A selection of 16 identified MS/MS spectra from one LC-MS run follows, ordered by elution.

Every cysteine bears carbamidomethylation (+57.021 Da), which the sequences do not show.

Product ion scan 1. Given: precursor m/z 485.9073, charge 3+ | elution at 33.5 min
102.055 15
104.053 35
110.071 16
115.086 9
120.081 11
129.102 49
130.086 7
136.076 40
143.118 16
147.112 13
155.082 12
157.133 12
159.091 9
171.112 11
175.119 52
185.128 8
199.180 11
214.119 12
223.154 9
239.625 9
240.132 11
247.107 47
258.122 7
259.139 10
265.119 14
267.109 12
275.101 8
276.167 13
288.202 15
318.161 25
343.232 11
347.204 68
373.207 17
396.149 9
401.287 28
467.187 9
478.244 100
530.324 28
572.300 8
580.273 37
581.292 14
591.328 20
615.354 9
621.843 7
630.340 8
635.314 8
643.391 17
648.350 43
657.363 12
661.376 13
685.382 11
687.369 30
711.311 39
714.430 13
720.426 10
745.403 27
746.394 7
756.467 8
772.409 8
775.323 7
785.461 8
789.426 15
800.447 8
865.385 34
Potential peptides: {"LAEHEMPGLMATR": "high, 99%"}
Precursor mass error: -0.6 ppm
Cleavages seen: 9 of 12
Annotation: 102.06 [E immonium], 104.05 [M immonium], 110.07 [H immonium], 143.12 [internal-GL-28], 155.08 [internal-PG], 157.13 [a2], 171.11 [internal-GL], 175.12 [y1], 185.13 [b2], 239.63 [y4(2+)], 259.14 [y2-17], 267.11 [internal-EH], 276.17 [y2], 347.20 [y3], 373.21 [y7(2+)], 396.15 [internal-EHE], 467.19 [internal-AEHE], 478.24 [y4], 580.27 [b5], 591.33 [y5], 630.34 [y6-18], 648.35 [y6], 711.31 [b6], 745.40 [y7], 865.39 [b8]

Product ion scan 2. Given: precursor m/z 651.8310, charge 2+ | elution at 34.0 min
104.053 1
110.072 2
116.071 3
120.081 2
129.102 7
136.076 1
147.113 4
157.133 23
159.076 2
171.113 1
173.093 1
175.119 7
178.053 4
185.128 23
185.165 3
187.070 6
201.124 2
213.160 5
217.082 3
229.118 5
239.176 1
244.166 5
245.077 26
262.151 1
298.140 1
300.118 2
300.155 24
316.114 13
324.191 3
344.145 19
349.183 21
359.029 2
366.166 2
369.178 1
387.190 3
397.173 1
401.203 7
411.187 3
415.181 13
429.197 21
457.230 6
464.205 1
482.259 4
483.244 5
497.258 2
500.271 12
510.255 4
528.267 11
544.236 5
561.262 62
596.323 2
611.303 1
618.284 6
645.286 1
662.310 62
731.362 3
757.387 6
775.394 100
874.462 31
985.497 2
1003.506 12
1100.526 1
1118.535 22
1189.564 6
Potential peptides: {"LADEVLTPDSSR": "high, 99%"}
Precursor mass error: +0.9 ppm
Cleavages seen: 11 of 11
Annotation: 157.13 [a2], 159.08 [internal-AD-28], 175.12 [y1], 185.13 [b2], 185.17 [internal-VL-28], 187.07 [internal-AD], 201.12 [internal-EV-28], 213.16 [internal-VL], 217.08 [internal-DE-28], 229.12 [internal-EV], 245.08 [internal-DE], 262.15 [y2], 300.12 [internal-PDS], 300.16 [b3], 316.11 [internal-ADE], 344.15 [internal-DEV], 349.18 [y3], 401.20 [a4], 411.19 [b4-18], 415.18 [internal-ADEV], 429.20 [b4], 457.23 [internal-DEVL], 464.21 [y4], 500.27 [a5], 510.26 [b5-18], 528.27 [b5], 544.24 [y5-17], 561.26 [y5], 645.29 [y6-17], 662.31 [y6], 757.39 [y7-18], 775.39 [y7], 874.46 [y8], 985.50 [y9-18], 1003.51 [y9], 1100.53 [y10-18], 1118.54 [y10], 1189.56 [y11]

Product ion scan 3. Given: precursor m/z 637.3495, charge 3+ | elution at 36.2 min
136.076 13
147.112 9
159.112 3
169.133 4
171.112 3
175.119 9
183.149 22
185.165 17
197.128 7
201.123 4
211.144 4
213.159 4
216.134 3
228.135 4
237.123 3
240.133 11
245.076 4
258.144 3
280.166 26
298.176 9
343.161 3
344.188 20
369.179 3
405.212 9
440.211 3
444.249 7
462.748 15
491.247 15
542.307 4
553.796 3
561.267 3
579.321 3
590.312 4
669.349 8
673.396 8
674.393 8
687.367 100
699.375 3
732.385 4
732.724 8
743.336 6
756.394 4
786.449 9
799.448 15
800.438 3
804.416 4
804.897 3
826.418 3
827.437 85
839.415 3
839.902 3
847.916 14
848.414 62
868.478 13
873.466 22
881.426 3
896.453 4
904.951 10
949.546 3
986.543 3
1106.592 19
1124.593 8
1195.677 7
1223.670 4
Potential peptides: {"GAVVRDTGAPISVPVGDATK": "high, 99%"}
Precursor mass error: -0.1 ppm
Cleavages seen: 11 of 19
Annotation: 147.11 [y1], 169.13 [internal-VP-28], 171.11 [internal-AV], 183.15 [internal-PI-28], 197.13 [internal-VP], 201.12 [internal-IS], 211.14 [internal-PI], 228.14 [b3], 237.12 [y5-18(2+)], 280.17 [internal-PIS-18], 298.18 [internal-PIS], 343.16 [internal-VGDA], 344.19 [y7(2+)], 369.18 [internal-PVGD], 405.21 [b9-18(2+)], 440.21 [internal-PVGDA], 462.75 [b10(2+)], 491.25 [y5], 542.31 [y11(2+)], 553.80 [b12-18(2+)], 590.31 [y6], 669.35 [y7-18], 687.37 [y7], 699.38 [b7], 756.39 [b8], 786.45 [y8], 827.44 [b9], 873.47 [y9], 986.54 [y10], 1106.59 [b12-18], 1124.59 [b12], 1195.68 [a13], 1223.67 [b13]

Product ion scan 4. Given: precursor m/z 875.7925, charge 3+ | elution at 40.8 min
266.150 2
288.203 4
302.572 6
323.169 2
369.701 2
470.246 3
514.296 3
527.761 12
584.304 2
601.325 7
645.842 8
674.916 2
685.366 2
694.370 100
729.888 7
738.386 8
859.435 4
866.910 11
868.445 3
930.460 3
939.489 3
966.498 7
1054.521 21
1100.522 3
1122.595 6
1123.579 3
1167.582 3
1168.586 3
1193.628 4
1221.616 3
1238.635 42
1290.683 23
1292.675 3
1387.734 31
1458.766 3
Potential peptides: {"KQGPGEVTAADIAPPAGVEVHSPELR": "high, 99%"}
Precursor mass error: -0.1 ppm
Cleavages seen: 13 of 25
Annotation: 266.15 [internal-APP], 288.20 [y2], 323.17 [internal-PPAG], 369.70 [y6(2+)], 470.25 [b10(2+)], 514.30 [y4], 527.76 [b11(2+)], 584.30 [b12(2+)], 601.33 [y5], 645.84 [y12(2+)], 685.37 [y13-18(2+)], 694.37 [y13(2+)], 729.89 [y14(2+)], 738.39 [y6], 868.45 [b9], 939.49 [b10], 966.50 [y8], 1054.52 [b11], 1122.60 [y10], 1193.63 [y11], 1221.62 [b13-17], 1238.64 [b13], 1290.68 [y12], 1387.73 [y13], 1458.77 [y14]

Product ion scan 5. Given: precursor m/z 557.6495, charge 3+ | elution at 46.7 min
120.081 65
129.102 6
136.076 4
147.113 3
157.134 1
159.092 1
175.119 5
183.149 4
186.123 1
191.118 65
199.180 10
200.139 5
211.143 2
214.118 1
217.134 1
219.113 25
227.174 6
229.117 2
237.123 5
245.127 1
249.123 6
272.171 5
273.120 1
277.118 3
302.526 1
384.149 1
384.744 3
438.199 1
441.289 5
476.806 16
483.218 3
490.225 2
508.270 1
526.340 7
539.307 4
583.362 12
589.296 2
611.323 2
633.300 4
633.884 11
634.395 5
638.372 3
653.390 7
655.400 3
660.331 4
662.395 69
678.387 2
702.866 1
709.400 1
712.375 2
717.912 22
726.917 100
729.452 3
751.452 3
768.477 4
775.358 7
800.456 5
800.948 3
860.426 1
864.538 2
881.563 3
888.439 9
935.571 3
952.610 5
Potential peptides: {"AFEGTNVALLVGARPR": "high, 99%"}
Precursor mass error: +0.2 ppm
Cleavages seen: 12 of 15
Annotation: 120.08 [F immonium], 175.12 [y1], 186.12 [internal-NV-28], 191.12 [a2], 199.18 [internal-LL-28], 214.12 [internal-NV], 219.11 [b2], 227.17 [internal-LL], 249.12 [internal-FE-28], 272.17 [y2], 273.12 [internal-GTN], 277.12 [internal-FE], 384.74 [y7(2+)], 441.29 [y8(2+)], 476.81 [y9(2+)], 526.34 [y10(2+)], 539.31 [y5-17], 583.36 [y11(2+)], 633.88 [y12(2+)], 638.37 [y6-17], 653.39 [y13-18(2+)], 655.40 [y6], 662.40 [y13(2+)], 717.91 [y14-18(2+)], 726.92 [y14(2+)], 751.45 [y7-17], 768.48 [y7], 800.46 [y15(2+)], 864.54 [y8-17], 881.56 [y8], 935.57 [y9-17], 952.61 [y9]

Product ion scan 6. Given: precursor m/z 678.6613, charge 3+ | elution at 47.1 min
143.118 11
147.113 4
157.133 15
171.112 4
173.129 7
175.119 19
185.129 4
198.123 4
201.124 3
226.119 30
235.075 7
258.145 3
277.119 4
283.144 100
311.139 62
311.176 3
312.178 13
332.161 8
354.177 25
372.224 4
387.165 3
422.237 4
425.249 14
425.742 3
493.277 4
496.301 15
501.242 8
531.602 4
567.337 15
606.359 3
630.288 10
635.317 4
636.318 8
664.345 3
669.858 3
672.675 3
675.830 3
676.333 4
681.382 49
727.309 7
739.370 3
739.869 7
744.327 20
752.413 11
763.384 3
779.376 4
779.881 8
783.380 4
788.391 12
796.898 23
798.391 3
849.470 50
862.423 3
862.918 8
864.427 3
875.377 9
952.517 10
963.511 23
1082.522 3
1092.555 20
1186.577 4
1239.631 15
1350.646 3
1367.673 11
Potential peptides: {"YFMPQQFENPANAAIHR": "high, 99%"}
Precursor mass error: +2.1 ppm
Cleavages seen: 13 of 16
Annotation: 157.13 [internal-AI-28], 175.12 [y1], 185.13 [internal-AI], 198.12 [internal-PQ-28], 226.12 [internal-PQ], 277.12 [internal-FE], 283.14 [a2], 311.14 [b2], 312.18 [y2], 354.18 [internal-PQQ], 496.30 [y4], 501.24 [internal-PQQF], 531.60 [y14(3+)], 567.34 [y5], 630.29 [internal-PQQFE], 664.35 [y6-17], 675.83 [y12-17(2+)], 676.33 [y12-17(2+) M+1], 681.38 [y6], 739.37 [y13-18(2+)], 739.87 [y13-17(2+)], 744.33 [internal-PQQFEN], 752.41 [y7], 788.39 [y14-17(2+)], 796.90 [y14(2+)], 849.47 [y8], 862.42 [y15(2+)], 963.51 [y9], 1092.56 [y10], 1239.63 [y11], 1350.65 [y12-17], 1367.67 [y12]

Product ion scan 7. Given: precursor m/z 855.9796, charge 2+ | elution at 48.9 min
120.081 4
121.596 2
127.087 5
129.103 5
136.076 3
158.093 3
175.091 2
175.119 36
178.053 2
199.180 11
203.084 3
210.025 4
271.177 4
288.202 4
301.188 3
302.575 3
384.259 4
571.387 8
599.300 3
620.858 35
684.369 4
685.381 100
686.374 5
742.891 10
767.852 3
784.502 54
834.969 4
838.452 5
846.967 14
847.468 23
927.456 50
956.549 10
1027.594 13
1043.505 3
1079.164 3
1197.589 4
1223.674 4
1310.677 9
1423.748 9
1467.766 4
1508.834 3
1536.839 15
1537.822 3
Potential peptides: {"LLDEGRAGDNVGLLLR": "high, 99%"}
Precursor mass error: +1.3 ppm
Cleavages seen: 11 of 15
Annotation: 158.09 [y1-17], 175.12 [y1], 199.18 [a2], 271.18 [y2-17], 288.20 [y2], 384.26 [y3-17], 571.39 [y5], 599.30 [b12(2+)], 620.86 [y12(2+)], 684.37 [b6], 685.38 [y13(2+)], 742.89 [y14(2+)], 784.50 [y7], 846.97 [p-18(2+)], 847.47 [p-17(2+)], 927.46 [b9], 956.55 [y9], 1027.59 [y10], 1197.59 [b12], 1223.67 [y12-17], 1310.68 [b13], 1423.75 [b14], 1467.77 [y14-17], 1508.83 [a15], 1536.84 [b15]

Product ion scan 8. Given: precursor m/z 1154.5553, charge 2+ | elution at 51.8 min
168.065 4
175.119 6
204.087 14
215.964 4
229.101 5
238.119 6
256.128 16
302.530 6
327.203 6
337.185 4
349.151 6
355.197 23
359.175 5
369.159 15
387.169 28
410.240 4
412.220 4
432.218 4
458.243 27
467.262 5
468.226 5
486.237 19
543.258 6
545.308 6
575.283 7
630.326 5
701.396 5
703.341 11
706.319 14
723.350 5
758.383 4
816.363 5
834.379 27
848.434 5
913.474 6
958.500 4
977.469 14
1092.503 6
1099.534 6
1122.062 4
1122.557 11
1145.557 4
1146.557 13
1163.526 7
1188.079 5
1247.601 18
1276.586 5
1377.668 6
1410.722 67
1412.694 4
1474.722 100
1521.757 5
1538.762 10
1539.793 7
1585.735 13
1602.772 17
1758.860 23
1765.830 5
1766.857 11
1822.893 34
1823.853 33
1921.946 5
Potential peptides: {"MPSAVGYQPTLADEM[Oxidation]GVLQER": "high, 99%"}
Precursor mass error: +3.7 ppm
Cleavages seen: 15 of 20
Annotation: 175.12 [y1], 229.10 [b2], 238.12 [internal-PSA-18], 256.13 [internal-PSA], 349.15 [internal-GYQ], 355.20 [internal-PSAV], 359.18 [a4], 369.16 [b4-18], 387.17 [b4], 412.22 [internal-PSAVG], 432.22 [y3], 458.24 [a5], 468.23 [b5-18], 486.24 [b5], 543.26 [b6], 545.31 [y4], 575.28 [internal-PSAVGY], 701.40 [y6], 706.32 [b7], 816.36 [b8-18], 834.38 [b8], 848.43 [y7], 913.47 [y8-64], 977.47 [y8], 1092.50 [y9], 1099.53 [y10-64], 1122.56 [p-64(2+)], 1145.56 [b11], 1163.53 [y10], 1377.67 [y12], 1410.72 [y13-64], 1474.72 [y13], 1585.74 [y14-17], 1602.77 [y14], 1758.86 [y16-64], 1765.83 [y15], 1822.89 [y16], 1921.95 [y17]

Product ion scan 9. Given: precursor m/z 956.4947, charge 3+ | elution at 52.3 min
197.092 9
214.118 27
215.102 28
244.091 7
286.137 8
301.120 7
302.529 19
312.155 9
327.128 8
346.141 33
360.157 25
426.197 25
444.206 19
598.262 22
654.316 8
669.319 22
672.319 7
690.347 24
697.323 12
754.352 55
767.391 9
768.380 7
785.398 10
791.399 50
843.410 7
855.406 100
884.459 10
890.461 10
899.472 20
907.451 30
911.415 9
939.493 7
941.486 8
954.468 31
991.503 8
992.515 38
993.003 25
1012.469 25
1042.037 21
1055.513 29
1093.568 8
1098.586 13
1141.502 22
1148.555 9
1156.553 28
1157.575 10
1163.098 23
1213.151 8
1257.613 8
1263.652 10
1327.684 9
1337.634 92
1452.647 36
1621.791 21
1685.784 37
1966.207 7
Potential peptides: {"VNETVEIVGIKPETTTTTVTGVEM[Oxidation]FR": "high, 99%"}
Precursor mass error: -0.4 ppm
Cleavages seen: 17 of 25
Annotation: 197.09 [b2-17], 214.12 [b2], 244.09 [internal-NE], 286.14 [internal-GVE], 426.20 [b4-18], 444.21 [b4], 598.26 [y4], 654.32 [b6-18], 672.32 [b6], 697.32 [y5], 754.35 [y6], 767.39 [b7-18], 768.38 [b7-17], 785.40 [b7], 791.40 [y7-64], 843.41 [y15(2+)], 855.41 [y7], 884.46 [b8], 907.45 [y16(2+)], 941.49 [b9], 954.47 [y8], 992.52 [y18(2+)], 1042.04 [y19(2+)], 1055.51 [y9], 1098.59 [y20(2+)], 1156.55 [y10], 1163.10 [y21(2+)], 1257.61 [y11], 1327.68 [y24(2+)], 1621.79 [y15-64], 1685.78 [y15]

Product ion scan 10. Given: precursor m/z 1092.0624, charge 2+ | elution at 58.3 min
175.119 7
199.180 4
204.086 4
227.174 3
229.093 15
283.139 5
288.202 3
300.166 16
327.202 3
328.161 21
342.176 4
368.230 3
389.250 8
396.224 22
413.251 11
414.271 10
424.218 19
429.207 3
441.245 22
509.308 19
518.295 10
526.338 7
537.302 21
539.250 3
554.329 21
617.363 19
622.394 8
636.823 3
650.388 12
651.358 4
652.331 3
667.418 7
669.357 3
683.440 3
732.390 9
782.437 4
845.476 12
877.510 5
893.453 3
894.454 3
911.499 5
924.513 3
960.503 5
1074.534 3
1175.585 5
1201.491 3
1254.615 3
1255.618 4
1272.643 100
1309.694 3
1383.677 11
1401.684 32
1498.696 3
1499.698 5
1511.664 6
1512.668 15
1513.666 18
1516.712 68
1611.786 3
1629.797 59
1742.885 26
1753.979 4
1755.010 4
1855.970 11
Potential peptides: {"GGNVLLLDEPTNDLDVETLR": "high, 99%"}
Precursor mass error: -0.7 ppm
Cleavages seen: 17 of 19
Annotation: 175.12 [y1], 199.18 [internal-LL-28], 227.17 [internal-LL], 229.09 [b3], 288.20 [y2], 300.17 [a4], 327.20 [internal-NVL], 328.16 [b4], 389.25 [y3], 413.25 [a5], 424.22 [b5-17], 441.25 [b5], 518.30 [y4], 526.34 [a6], 537.30 [b6-17], 554.33 [b6], 617.36 [y5], 636.82 [y11(2+)], 650.39 [b7-17], 667.42 [b7], 732.39 [y6], 782.44 [b8], 845.48 [y7], 894.45 [b9-17], 960.50 [y8], 1074.53 [y9], 1175.59 [y10], 1254.62 [y11-18], 1255.62 [y11-17], 1272.64 [y11], 1383.68 [y12-18], 1401.68 [y12], 1498.70 [y13-18], 1499.70 [y13-17], 1516.71 [y13], 1611.79 [y14-18], 1629.80 [y14], 1742.89 [y15], 1855.97 [y16]

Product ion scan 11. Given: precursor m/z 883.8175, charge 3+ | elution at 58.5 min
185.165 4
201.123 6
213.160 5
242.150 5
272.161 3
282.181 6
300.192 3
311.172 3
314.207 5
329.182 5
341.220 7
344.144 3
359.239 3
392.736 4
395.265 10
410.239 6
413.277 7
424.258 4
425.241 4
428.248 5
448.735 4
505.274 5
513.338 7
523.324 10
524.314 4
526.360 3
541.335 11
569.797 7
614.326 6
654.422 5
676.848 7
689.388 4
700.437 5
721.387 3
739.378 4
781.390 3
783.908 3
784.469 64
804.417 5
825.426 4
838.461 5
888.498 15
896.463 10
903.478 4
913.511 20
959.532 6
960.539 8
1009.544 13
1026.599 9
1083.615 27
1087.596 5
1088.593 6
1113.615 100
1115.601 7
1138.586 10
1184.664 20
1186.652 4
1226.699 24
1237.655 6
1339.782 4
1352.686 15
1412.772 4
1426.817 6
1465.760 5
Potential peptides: {"ADASRLPNAIEVDITGLEPGTAVLAR": "fairly high, 90%"}
Precursor mass error: +6.5 ppm
Cleavages seen: 13 of 25
Annotation: 185.17 [internal-VL-28], 213.16 [internal-VL], 272.16 [internal-ITG], 329.18 [internal-GTAV], 344.14 [internal-EVD], 359.24 [y3], 392.74 [y8(2+)], 448.74 [b9(2+)], 505.27 [b10(2+)], 569.80 [b11(2+)], 614.33 [b6], 676.85 [b13(2+)], 783.91 [b15(2+)], 784.47 [y8], 825.43 [b8], 896.46 [b9], 913.51 [y9], 1009.54 [b10], 1026.60 [y10], 1083.62 [y11], 1138.59 [b11], 1184.66 [y12], 1237.66 [b12], 1352.69 [b13], 1412.77 [y14], 1465.76 [b14]

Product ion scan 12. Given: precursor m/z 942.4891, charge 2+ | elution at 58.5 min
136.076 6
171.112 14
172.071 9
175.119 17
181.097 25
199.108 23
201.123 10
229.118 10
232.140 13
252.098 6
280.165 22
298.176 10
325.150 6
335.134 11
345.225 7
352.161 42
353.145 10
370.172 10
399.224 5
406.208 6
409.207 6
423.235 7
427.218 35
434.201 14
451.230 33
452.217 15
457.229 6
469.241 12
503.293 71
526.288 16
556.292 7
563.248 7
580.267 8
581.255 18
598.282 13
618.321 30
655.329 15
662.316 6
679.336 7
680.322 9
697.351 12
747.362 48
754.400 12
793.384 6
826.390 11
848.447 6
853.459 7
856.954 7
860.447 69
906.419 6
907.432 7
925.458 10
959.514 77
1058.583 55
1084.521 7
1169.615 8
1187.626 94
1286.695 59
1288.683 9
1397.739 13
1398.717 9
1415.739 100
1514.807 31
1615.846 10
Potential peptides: {"GNPTVEVEVVLEDGTLGR": "high, 99%"}
Precursor mass error: +0.0 ppm
Cleavages seen: 15 of 17
Annotation: 171.11 [internal-LG], 172.07 [b2], 175.12 [y1], 181.10 [internal-PT-18], 199.11 [internal-PT], 201.12 [internal-TV], 229.12 [internal-VE], 232.14 [y2], 252.10 [b3-17], 280.17 [internal-PTV-18], 298.18 [internal-PTV], 345.23 [y3], 352.16 [b4-18], 353.15 [b4-17], 370.17 [b4], 427.22 [internal-PTVE], 451.23 [b5-18], 452.22 [b5-17], 457.23 [internal-VEVE], 469.24 [b5], 503.29 [y5], 526.29 [internal-PTVEV], 580.27 [b6-18], 581.26 [b6-17], 598.28 [b6], 618.32 [y6], 655.33 [internal-PTVEVE], 679.34 [b7-18], 680.32 [b7-17], 697.35 [b7], 747.36 [y7], 826.39 [b8], 848.45 [y16-17(2+)], 856.95 [y16(2+)], 860.45 [y8], 925.46 [b9], 959.51 [y9], 1058.58 [y10], 1169.62 [y11-18], 1187.63 [y11], 1286.70 [y12], 1398.72 [y13-17], 1415.74 [y13], 1514.81 [y14], 1615.85 [y15]

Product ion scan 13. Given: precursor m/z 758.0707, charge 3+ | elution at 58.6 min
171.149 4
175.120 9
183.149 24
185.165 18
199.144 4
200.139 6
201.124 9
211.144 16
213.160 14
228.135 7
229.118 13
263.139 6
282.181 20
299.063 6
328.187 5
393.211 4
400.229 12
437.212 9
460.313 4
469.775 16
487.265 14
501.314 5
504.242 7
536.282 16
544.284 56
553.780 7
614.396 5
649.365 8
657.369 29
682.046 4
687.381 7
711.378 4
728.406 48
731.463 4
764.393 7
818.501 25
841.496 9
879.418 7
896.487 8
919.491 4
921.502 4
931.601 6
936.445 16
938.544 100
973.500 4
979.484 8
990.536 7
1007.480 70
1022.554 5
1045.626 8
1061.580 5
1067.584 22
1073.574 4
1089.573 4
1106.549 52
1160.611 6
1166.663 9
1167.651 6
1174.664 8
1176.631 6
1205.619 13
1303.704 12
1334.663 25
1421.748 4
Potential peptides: {"DLAHVLDDGAVVEPIAIGSPAGR": "high, 99%"}
Precursor mass error: +1.9 ppm
Cleavages seen: 18 of 22
Annotation: 171.15 [internal-VV-28], 175.12 [y1], 183.15 [internal-PI-28], 185.17 [internal-VL-28], 199.14 [internal-VV], 201.12 [a2], 211.14 [internal-PI], 213.16 [internal-VL], 228.14 [internal-GAV], 229.12 [b2], 282.18 [internal-PIA], 328.19 [internal-VLD], 400.23 [y4], 437.21 [b4], 469.78 [y10(2+)], 487.27 [y5], 504.24 [b10(2+)], 536.28 [b5], 544.28 [y6], 553.78 [b11(2+)], 649.37 [b6], 657.37 [y7], 711.38 [y8-17], 728.41 [y8], 764.39 [b7], 841.50 [y9], 879.42 [b8], 936.45 [b9], 938.54 [y10], 979.48 [a10], 1007.48 [b10], 1022.55 [y21(2+)], 1067.58 [y11], 1106.55 [b11], 1166.66 [y12], 1205.62 [b12], 1334.66 [b13]

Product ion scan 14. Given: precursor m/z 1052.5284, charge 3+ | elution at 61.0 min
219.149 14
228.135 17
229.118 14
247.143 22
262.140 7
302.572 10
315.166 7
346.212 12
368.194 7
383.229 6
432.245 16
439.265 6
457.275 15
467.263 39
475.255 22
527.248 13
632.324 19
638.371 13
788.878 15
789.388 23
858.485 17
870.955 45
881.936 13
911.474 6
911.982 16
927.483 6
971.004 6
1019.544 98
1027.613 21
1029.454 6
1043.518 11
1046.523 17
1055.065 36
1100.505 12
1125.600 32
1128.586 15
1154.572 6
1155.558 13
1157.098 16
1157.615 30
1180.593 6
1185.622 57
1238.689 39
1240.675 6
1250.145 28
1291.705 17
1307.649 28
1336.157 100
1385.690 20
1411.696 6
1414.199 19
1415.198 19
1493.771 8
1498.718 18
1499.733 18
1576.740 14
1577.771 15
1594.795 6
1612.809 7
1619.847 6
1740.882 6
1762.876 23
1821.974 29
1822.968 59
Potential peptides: {"GLGTGVGDEGGFAPSLPTNRDALDLIAEAVDK": "high, 99%"}
Precursor mass error: -4.7 ppm
Cleavages seen: 17 of 31
Annotation: 228.14 [b3], 229.12 [internal-LD], 262.14 [y2], 315.17 [internal-GTGV], 368.19 [b5-18], 432.25 [y4], 467.26 [b6-18], 632.32 [y6], 858.49 [y8], 870.96 [y16(2+)], 971.00 [y18(2+)], 1019.54 [y19(2+)], 1029.45 [b12-18], 1046.52 [p-18(3+)], 1055.07 [y20(2+)], 1100.51 [b13-18], 1128.59 [y21(2+)], 1157.10 [y22(2+)], 1185.62 [y23(2+)], 1250.15 [y24(2+)], 1307.65 [y25(2+)], 1336.16 [y26(2+)], 1385.69 [y27(2+)], 1414.20 [y28(2+)], 1740.88 [y16]

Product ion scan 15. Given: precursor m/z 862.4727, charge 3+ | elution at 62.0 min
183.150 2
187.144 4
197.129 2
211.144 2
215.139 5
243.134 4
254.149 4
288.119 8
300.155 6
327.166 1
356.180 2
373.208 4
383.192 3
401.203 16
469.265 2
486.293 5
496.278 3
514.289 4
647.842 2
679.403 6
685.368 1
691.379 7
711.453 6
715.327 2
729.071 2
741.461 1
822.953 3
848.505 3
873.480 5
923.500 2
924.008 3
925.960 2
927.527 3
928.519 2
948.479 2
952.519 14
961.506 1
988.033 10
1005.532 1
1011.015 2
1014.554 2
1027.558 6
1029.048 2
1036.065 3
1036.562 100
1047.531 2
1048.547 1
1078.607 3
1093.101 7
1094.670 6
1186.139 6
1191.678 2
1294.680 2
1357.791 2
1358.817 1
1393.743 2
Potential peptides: {"LTGELPAGTTATDMVLVITEQLRR": "fairly high, 90%"}
Precursor mass error: +2.6 ppm
Cleavages seen: 9 of 23
Annotation: 183.15 [internal-LP-28], 187.14 [a2], 197.13 [b2-18], 211.14 [internal-LP], 215.14 [b2], 243.13 [internal-EL], 254.15 [b3-18], 288.12 [internal-TGE], 300.16 [internal-GEL], 327.17 [internal-PAGT], 373.21 [a4], 383.19 [b4-18], 401.20 [b4], 486.29 [a5], 496.28 [b5-18], 514.29 [b5], 679.40 [y11(2+)], 822.95 [y14(2+)], 873.48 [y15(2+)], 924.01 [y16(2+)], 952.52 [y17(2+)], 988.03 [y18(2+)], 1027.56 [y19-18(2+)], 1036.56 [y19(2+)], 1093.10 [y20(2+)], 1186.14 [y22(2+)], 1357.79 [y11]

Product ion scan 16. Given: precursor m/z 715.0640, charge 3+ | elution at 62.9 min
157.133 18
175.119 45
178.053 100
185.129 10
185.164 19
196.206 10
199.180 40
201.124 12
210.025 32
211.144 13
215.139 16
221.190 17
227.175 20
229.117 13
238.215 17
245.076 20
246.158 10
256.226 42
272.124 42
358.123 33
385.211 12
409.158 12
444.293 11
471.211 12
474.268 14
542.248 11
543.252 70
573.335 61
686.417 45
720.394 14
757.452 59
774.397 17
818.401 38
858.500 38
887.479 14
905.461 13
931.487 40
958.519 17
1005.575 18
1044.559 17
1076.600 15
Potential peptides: {"ILADLAVNDAAAFTALVEVAR": "high, 99%"}
Precursor mass error: +0.8 ppm
Cleavages seen: 10 of 20
Annotation: 175.12 [y1], 199.18 [a2], 227.18 [b2], 246.16 [y2], 474.27 [y4], 573.34 [y5], 686.42 [y6], 757.45 [y7], 858.50 [y8], 1005.58 [y9], 1076.60 [y10]

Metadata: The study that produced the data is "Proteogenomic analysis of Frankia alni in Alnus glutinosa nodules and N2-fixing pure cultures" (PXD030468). The biological material was derived from Frankia alni. Experimental condition: strain: ACN14a. Cleavage enzyme: trypsin. Acquisition was done on Q Exactive HF.